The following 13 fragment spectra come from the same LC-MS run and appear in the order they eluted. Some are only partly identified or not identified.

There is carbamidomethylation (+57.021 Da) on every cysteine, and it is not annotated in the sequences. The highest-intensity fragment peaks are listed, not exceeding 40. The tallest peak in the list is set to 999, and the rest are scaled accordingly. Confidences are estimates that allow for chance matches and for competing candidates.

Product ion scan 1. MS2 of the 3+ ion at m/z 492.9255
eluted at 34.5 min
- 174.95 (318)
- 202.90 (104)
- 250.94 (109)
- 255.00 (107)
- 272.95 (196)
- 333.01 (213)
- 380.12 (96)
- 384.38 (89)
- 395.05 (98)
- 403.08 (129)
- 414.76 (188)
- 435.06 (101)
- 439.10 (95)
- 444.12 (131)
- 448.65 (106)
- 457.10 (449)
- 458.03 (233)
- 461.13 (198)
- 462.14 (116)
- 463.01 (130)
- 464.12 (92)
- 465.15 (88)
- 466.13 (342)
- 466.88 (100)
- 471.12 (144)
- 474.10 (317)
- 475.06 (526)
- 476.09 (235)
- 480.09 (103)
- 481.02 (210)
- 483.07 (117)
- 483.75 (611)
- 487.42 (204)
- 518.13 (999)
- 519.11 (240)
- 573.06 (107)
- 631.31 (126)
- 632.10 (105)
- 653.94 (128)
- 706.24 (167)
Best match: LN[Ammonia-loss]DHKPASIGQASR
Probability correct: 65%
Alternative assignments: n/a
What each peak is: y5 (518.13), y1 (174.95), y5 isotope (519.11), y3 (333.01), y4 (461.13), b8-18^2+ (414.76), b9-18^2+ (471.12), y4-17 or y9^2+ (444.12), b4 (463.01), y6 (631.31), b5-18 or b11^2+ (573.06), b9^2+ (480.09), y8^2+ (395.05), b7^2+ (380.12)

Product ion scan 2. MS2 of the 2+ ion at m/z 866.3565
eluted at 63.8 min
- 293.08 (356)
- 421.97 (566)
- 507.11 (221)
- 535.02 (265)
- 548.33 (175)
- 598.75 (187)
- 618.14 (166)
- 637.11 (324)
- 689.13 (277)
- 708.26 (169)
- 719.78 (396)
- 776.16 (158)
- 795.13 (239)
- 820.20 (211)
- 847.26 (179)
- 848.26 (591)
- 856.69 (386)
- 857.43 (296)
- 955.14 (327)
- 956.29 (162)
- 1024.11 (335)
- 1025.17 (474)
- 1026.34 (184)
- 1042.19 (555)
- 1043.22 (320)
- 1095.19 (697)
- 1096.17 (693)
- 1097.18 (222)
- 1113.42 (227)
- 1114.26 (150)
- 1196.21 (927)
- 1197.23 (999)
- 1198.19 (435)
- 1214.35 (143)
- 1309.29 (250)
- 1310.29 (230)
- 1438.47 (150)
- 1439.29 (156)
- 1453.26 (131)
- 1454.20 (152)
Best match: no confident match

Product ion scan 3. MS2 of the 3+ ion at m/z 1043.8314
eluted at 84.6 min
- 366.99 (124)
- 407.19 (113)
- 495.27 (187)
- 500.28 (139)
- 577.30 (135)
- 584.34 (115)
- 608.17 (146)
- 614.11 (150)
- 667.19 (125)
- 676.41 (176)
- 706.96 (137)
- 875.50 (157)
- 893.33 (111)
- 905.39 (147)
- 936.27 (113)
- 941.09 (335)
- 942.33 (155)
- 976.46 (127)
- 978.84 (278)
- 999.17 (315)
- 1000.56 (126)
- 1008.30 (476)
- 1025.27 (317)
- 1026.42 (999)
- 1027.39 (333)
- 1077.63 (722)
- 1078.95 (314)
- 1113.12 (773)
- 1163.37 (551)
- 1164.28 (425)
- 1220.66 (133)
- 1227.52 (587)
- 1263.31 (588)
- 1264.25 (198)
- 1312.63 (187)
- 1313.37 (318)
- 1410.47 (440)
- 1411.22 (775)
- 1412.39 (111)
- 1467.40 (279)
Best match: VPLPVVAQTAPEQQEENNADNRDN[Ammonia-loss]GGMPR
Probability correct: 25%
Alternative assignments: VPLPVVAQTAPEQQEENNADN[Ammonia-loss]RDNGGMPR, probability 10%
Localization is not certain.
What each peak is, assuming the first: y20^2+ (1113.12), y19^2+ (1077.63), y23^2+ (1263.31), y22^2+ (1227.52), y21^2+ (1163.37), b19^2+ (1008.30), y26^2+ (1410.47), y26^3+ (941.09), y9 (999.17), y27^2+ (1467.40), y24^2+ or b13-18 (1312.63), b7 (676.41), y24^3+ (875.50), y6 (614.11), b9 (905.39), y9^2+ (500.28), a6 (577.30), b10 (976.46), b4 (407.19)

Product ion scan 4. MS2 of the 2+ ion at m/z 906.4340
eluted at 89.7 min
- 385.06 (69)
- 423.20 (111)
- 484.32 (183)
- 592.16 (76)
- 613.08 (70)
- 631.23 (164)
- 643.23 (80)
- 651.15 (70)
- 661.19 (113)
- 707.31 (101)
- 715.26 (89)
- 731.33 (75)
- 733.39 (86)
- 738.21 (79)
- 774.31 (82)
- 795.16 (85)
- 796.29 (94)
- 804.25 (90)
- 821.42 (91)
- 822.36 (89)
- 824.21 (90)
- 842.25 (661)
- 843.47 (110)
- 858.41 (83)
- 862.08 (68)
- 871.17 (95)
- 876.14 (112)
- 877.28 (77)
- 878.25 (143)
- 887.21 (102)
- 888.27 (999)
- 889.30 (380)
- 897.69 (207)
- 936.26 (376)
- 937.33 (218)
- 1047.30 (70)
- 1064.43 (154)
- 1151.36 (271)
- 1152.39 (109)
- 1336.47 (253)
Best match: GFAAEGQSQNNYLN[Deamidated]GLK
Probability correct: 35%
Alternative assignments: GFAAEGQSQNN[Deamidated]YLNGLK, probability 35%; GFAAEGQSQN[Deamidated]NYLNGLK, probability 30%
Localization is not certain.
What each peak is, assuming the first: y8 (936.26), y10 (1151.36), y12 (1336.47), y8 isotope (937.33), y11-18^2+ (631.23), y9 (1064.43), b7 (661.19), b9 (876.14), y10 isotope (1152.39), y7-18 or y15^2+ (804.25), y13^2+ (733.39), b7-18 (643.23), b9 isotope (877.28), b8-17 (731.33), y9-17 (1047.30)

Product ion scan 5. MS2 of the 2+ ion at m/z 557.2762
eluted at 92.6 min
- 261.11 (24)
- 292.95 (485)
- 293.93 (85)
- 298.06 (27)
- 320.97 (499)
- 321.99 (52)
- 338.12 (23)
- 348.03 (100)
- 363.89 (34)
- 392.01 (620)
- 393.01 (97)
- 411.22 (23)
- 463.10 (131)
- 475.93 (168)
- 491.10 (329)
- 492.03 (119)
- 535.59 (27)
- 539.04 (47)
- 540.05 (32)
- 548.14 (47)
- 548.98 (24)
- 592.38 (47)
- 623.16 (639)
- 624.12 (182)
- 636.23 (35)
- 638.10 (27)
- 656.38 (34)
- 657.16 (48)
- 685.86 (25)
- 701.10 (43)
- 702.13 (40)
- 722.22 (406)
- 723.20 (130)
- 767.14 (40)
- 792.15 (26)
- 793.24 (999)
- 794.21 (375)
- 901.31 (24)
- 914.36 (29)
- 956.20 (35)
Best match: [Delta:H(2)C(2)]-MYAVFQSGGK
Probability correct: 70%
Alternative assignments: n/a
What each peak is: y8 (793.24), y6 (623.16), b3 (392.01), b2 (320.97), a2 (292.95), y7 (722.22), y8 isotope (794.21), b4 (491.10), y6 isotope (624.12), y5 (475.93), a4 (463.10), y7 isotope (723.20), b4 isotope (492.03), y4 (348.03), b3 isotope (393.01), p-18^2+ (548.14), b5 (638.10), y3 (261.11)

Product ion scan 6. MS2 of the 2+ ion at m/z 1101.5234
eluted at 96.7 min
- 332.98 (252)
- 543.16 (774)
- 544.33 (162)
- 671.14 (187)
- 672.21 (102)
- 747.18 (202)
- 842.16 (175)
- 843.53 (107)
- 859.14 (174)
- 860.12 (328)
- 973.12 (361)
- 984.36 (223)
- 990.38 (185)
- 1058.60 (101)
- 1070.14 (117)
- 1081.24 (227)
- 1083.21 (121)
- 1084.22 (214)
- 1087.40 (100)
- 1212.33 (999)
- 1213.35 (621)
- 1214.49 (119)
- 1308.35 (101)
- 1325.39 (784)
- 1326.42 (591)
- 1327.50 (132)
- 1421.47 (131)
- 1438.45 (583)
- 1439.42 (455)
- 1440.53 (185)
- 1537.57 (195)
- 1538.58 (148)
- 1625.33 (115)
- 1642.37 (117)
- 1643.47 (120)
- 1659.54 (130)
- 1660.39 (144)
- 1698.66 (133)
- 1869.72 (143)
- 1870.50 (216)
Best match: FDGNACVLLNNN[Ammonia-loss]SEQPIGTR
Probability correct: 25%
Alternative assignments: FDGNACVLLN[Ammonia-loss]NNSEQPIGTR, probability 10%
Localization is not certain.
What each peak is, assuming the first: y11 (1212.33), y12 (1325.39), y5 (543.16), y11 isotope (1213.35), y12 isotope (1326.42), y13 (1438.45), y13 isotope (1439.42), b9-17 (973.12), b8-17 (860.12), y3 (332.98), y10-17 (1081.24), y9 (984.36), b7-17 (747.18), y14 (1537.57), y6 (671.14), b9 (990.38), b8-18 (859.14), y5 isotope (544.33), y14 isotope (1538.58), b15 isotope (1660.39), b17 (1869.72), y13-17 (1421.47), b15 (1659.54), b15-17 isotope (1643.47), b15-17 (1642.37), y6 isotope (672.21), y12-17 (1308.35), b10-17 (1087.40)

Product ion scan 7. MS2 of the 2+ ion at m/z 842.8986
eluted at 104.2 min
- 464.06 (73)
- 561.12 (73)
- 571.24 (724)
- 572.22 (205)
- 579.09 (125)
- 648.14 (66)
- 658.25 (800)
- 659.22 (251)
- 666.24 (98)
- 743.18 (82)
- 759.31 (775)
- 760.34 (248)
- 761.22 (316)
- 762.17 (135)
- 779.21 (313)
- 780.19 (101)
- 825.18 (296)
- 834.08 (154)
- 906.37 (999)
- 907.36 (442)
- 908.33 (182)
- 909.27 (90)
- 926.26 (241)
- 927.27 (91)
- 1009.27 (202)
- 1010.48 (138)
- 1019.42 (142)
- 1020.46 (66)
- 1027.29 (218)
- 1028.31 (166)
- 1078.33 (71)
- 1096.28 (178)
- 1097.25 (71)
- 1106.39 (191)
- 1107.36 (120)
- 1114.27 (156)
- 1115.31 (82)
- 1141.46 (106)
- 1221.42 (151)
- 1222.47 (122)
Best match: N[Deamidated]GYQDSLFTSPEVAR
Probability correct: 95%
Alternative assignments: n/a
Modifications: deamidation on N1; Intensity explained: 87%; Bonds covered: 7 of 14
What each peak is: y8 (906.37), y6 (658.25), y7 (759.31), y5 (571.24), y8 isotope (907.36), b7-18 (761.22), b7 (779.21), y6 isotope (659.22), y7 isotope (760.34), b8 (926.26), b9 (1027.29), y5 isotope (572.22), b9-18 (1009.27), y10 (1106.39), b10-18 (1096.28), b9 isotope (1028.31), b10 (1114.27), p-18^2+ (834.08), y11 (1221.42), y9 (1019.42), b5 (579.09), y11 isotope (1222.47), y10 isotope (1107.36), b7 isotope (780.19), b6 or y12-18^2+ (666.24), b8 isotope (927.27), b10 isotope (1115.31), b4 (464.06), b5-18 (561.12), y9 isotope (1020.46), b6-18 (648.14)

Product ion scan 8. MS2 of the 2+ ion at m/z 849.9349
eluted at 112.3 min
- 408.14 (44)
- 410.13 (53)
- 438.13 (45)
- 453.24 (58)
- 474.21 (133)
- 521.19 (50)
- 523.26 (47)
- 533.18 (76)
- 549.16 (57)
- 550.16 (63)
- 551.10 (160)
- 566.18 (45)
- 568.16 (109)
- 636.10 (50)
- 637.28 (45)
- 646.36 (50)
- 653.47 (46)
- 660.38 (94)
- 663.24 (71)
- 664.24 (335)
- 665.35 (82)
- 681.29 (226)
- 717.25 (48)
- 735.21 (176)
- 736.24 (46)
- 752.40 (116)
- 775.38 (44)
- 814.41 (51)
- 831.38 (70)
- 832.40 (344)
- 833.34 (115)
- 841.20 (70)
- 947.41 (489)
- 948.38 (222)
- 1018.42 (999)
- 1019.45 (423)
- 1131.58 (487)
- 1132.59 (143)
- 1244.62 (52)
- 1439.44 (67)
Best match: DAN[Ammonia-loss]GNLLADGDSVTIIK
Probability correct: 35%
Alternative assignments: DANGN[Ammonia-loss]LLADGDSVTIIK, probability 35%
Localization is not certain.
What each peak is, assuming the first: y10 (1018.42), y9 (947.41), y11 (1131.58), y10 isotope (1019.45), y8 (832.40), b7-17 (664.24), b7 (681.29), y9 isotope (948.38), b8-17 (735.21), b6-17 (551.10), y11 isotope (1132.59), y4 or y9^2+ (474.21), b8 (752.40), y8 isotope (833.34), b6 (568.16), y6 (660.38), b7-17 isotope (665.35), b7-18 (663.24), b15 (1439.44), b6-18 (550.16), y12 (1244.62), y8-18 (814.41), b8-17 isotope (736.24), b5-17 (438.13), y11^2+ (566.18), y7 (775.38)

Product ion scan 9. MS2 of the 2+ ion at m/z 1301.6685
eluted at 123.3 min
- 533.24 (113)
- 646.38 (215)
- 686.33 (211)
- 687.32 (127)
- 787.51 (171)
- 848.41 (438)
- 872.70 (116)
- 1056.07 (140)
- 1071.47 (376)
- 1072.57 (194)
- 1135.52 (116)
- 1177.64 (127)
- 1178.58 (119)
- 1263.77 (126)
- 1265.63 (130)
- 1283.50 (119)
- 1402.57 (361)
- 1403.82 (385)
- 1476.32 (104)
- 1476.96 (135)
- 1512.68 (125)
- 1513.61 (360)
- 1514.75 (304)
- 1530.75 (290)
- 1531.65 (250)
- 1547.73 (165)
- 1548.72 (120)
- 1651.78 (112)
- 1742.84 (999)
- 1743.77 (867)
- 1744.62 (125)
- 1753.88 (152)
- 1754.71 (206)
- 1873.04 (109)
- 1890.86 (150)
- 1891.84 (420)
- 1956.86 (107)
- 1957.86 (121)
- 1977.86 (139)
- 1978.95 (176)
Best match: IVEFIEKPDQPQTLDSDIMAVGR as its M+1 isotope
Probability correct: 55%
Alternative assignments: IVEFIEKPDQPQ[Deamidated]TLDSDIMAVGR, probability 20%; IVEFIEKPDQ[Deamidated]PQTLDSDIMAVGR, probability 10%
What each peak is, assuming the first: y16 (1742.84), y16 isotope (1743.77), y8 (848.41), b9 (1071.47), y13 (1402.57), y14 (1530.75), y14 isotope (1531.65), y6 (646.38), b9 isotope (1072.57), b15 (1753.88), y11 (1177.64), y14-18 (1512.68), y11 isotope (1178.58), y5 (533.24)

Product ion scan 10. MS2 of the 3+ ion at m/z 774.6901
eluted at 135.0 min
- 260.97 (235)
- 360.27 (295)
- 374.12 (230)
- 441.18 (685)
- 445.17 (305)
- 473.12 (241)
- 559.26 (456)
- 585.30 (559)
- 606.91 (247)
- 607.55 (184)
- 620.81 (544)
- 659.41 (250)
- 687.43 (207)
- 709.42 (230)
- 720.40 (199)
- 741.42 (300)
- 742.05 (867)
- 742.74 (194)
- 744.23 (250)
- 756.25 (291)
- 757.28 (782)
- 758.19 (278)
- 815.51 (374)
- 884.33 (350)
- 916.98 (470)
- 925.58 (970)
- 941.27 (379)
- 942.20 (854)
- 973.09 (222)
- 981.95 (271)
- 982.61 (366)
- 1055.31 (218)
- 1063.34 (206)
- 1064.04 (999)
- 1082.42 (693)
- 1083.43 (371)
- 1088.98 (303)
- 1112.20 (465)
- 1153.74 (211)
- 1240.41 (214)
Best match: VPYIAQVMNDAPAVASTDYMK + a calcium ion in place of two protons (+37.947 Da) (site open)
Probability correct: 40%
Alternative assignments: n/a
What each peak is: y17^2+ (925.58), y10 (1082.42), y3 (441.18), b10^2+ (585.30), b11^2+ (620.81), y20^2+ (1112.20), b18^2+ (941.27), y7 (815.51), y10 isotope (1083.43), b17^2+ (884.33), b3 (360.27), y18^2+ (981.95), y6 (744.23), b4 (473.12), y2-17 (260.97), y18-18^2+ (973.09), b11 (1240.41), y11 (1153.74), y19^2+ (1063.34)

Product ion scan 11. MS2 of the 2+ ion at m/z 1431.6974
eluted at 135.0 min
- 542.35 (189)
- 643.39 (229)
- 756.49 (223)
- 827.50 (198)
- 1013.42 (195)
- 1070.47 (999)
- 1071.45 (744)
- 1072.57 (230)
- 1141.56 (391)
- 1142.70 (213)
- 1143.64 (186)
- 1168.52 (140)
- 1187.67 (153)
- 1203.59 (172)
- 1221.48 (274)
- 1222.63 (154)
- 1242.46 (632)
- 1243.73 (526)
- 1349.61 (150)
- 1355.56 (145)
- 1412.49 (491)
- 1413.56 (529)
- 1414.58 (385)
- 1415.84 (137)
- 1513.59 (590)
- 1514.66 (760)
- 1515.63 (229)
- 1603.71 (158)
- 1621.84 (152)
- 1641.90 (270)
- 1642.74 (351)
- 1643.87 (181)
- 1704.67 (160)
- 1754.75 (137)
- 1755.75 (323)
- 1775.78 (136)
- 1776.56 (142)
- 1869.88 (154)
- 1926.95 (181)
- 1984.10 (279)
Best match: TYDSADLNGGNLQTGLTAGGEALTAVAN[Ammonia-loss]GK
Probability correct: 35%
Alternative assignments: n/a
What each peak is: y12 (1070.47), y12 isotope (1071.45), y14 (1242.46), y17 (1513.59), y16 isotope (1413.56), y16 (1412.49), y13 (1141.56), b12 (1221.48), y18 (1641.90), y7 (643.39), y8 (756.49), y13 isotope (1142.70), y9 (827.50), y11 (1013.42), y6 (542.35), b12-18 (1203.59), b17-17 (1704.67), b16-17 (1603.71), b12 isotope (1222.63), b13 (1349.61), y15 (1355.56), y19 (1754.75), b18-17 (1775.78)

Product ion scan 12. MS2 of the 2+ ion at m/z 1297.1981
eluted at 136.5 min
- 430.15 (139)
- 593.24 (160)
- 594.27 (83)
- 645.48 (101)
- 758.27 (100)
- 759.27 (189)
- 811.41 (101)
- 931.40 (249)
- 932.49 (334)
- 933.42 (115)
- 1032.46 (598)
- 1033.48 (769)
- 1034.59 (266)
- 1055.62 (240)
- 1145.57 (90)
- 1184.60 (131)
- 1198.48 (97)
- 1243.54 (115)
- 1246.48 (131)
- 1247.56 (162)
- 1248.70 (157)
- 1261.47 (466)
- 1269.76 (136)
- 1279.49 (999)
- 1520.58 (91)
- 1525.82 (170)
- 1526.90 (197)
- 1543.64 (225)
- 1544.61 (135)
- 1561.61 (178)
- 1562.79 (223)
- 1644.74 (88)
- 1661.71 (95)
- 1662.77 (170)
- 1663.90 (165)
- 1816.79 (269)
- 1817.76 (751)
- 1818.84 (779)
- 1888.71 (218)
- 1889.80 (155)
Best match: unidentified

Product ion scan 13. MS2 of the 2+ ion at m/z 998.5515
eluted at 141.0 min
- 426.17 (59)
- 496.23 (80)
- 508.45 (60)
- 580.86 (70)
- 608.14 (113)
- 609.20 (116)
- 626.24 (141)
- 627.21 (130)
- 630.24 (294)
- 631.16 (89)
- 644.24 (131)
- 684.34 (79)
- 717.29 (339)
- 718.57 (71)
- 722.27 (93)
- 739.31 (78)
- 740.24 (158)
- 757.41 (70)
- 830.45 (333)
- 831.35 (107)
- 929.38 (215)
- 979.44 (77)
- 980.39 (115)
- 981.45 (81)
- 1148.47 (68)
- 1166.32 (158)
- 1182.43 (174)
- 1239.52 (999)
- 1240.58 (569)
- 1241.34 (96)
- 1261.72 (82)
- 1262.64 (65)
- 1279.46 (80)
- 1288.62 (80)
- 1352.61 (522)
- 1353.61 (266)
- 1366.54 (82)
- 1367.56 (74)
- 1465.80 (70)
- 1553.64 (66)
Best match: ENVTSIIGN[Ammonia-loss]GVVLSPAALMK
Probability correct: 40%
Alternative assignments: n/a
What each peak is: y13 (1239.52), y13 isotope (1240.58), y14 (1352.61), y7 (717.29), y8 (830.45), y6 (630.24), y14 isotope (1353.61), y9 (929.38), y12 (1182.43), b7-17 (740.24), b12 (1166.32), b6-18 (626.24), b6 (644.24), y8 isotope (831.35), y6 isotope (631.16), b14 (1366.54), b13 (1279.46), b7-18 (739.31), b14 isotope (1367.56), b7 (757.41), y15 (1465.80), b12-18 (1148.47), b4-18 (426.17)

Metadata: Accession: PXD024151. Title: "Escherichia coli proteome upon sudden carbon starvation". Origin (species): Escherichia coli. Proteins were cut into peptides with trypsin. Recorded with CID fragmentation (instrument: LTQ Orbitrap Elite). Fragments were measured at unit resolution, so match them within 0.5 m/z.